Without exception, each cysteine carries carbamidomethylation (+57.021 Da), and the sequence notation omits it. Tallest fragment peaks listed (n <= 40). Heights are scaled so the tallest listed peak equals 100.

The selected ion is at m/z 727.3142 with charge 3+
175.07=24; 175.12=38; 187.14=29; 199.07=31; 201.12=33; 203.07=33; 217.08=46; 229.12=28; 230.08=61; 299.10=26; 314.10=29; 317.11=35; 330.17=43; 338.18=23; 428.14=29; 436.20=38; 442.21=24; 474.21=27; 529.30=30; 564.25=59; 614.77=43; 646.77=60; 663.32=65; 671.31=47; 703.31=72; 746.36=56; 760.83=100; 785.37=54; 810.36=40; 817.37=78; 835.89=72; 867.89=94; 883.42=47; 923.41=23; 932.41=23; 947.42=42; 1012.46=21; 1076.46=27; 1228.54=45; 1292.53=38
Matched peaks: 175.12 (y1); 436.20 (y3); 564.25 (y4); 663.32 (y5); 810.36 (y6); 947.42 (y7); 474.21 (y7^2+); 1076.46 (y8); 1292.53 (y10); 646.77 (y10^2+); 703.31 (y11^2+); 760.83 (y12^2+); 817.37 (y13^2+); 867.89 (y14^2+); 932.41 (y15^2+); 230.08 (b3); 317.11 (b4); 746.36 (y6-CH4SO); 883.42 (y7-CH4SO); 442.21 (y7-CH4SO^2+); 1012.46 (y8-CH4SO); 1228.54 (y10-CH4SO); 614.77 (y10-CH4SO^2+); 671.31 (y11-CH4SO^2+); 785.37 (y13-CH4SO^2+); 835.89 (y14-CH4SO^2+); 923.41 (y15-H2O^2+); 299.10 (b4-H2O); 428.14 (b5-H2O); 175.07 (int. DS-CO); 199.07 (int. SE-H2O); 201.12 (int. LS); 203.07 (int. DS); 217.08 (int. SE); 229.12 (int. LD); 330.17 (int. TLD)
Top candidate: GGDSETLDLSEEHM[+15.9949]VQCTR
Match probability: 0.99
Other possibilities: none
Mods: oxidation on M14; Elemental formula: C85H138N26O37S2; Mass error: +2.3 ppm; Intensity explained: 94%; Backbone bonds with an ion: 14 of 18; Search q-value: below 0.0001; Source protein: Cysteine proteinase 1 (CP1, Q01957); Residues: 136-154; Protein's organism: Entamoeba histolytica; Precursor neutral mass: 2178.921 Da

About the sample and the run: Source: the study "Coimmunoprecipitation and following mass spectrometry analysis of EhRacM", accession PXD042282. Species of origin: Entamoeba histolytica HM-1:IMSS. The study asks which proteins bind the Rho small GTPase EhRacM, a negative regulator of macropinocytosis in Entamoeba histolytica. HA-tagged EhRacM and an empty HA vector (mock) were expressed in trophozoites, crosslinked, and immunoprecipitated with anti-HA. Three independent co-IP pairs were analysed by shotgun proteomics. enzyme=trypsin. Acquired on Orbitrap Fusion Lumos.